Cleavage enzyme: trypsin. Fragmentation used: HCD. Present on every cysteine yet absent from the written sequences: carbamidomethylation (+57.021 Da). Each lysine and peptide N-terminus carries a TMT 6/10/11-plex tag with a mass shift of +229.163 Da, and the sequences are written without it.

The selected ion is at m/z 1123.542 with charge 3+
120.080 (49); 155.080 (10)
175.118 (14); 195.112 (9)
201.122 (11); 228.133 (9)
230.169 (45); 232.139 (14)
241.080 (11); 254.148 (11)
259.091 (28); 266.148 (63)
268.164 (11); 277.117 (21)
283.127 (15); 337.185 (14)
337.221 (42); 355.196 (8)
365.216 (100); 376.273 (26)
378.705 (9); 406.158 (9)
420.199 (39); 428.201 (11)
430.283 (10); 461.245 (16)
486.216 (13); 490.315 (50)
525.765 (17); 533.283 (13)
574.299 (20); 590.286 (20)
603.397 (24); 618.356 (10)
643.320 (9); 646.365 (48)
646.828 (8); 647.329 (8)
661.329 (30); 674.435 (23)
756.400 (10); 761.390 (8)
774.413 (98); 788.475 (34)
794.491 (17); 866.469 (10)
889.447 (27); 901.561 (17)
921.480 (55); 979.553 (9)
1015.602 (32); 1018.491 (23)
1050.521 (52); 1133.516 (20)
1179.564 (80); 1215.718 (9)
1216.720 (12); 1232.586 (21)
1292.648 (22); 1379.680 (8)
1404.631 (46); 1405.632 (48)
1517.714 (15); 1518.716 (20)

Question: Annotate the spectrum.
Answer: 175.118: y1 +R, 232.139: y2 +G, 420.199: y4 +GM, 533.283: y5 +L, 646.365: y6 +L, 761.390: y7 +D, 889.447: y9 +GA, 1018.491: y10 +E, 1133.516: y11 +D, 1232.586: y12 +V, 1404.631: y14 +GD, 1517.714: y15 +I, 574.299: b3 +NTE, 661.329: b4 +S, 774.413: b5 +L, 921.480: b6 +F, 1050.521: b7 +E, 1179.564: b8 +E, 1292.648: b9 +L, 1379.680: b10 +S, 643.320: b4-18, 756.400: b5-18, 201.122: int(SL), 241.080: int(EE-18), 259.091: int(EE), 277.117: int(FE), 406.158: int(FEE), 120.080: imm(F), 230.169: tag ion, 1405.632: y14 M+1, 1518.716: y15 M+1

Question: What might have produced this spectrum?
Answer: NTESLFEELSSAGSGLIGDVDEGADLLGMGR [0.99]

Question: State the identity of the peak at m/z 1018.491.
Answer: The peak at m/z 1018.491 is y10: the last 10 residues (EGADLLGMGR), charge 1+.

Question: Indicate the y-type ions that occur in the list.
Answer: y1, y2, y4, y5, y6, y7, y9, y10, y11, y12, y14 and y15.

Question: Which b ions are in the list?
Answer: b3, b4, b5, b6, b7, b8, b9 and b10.

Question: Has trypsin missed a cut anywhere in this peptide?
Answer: Zero.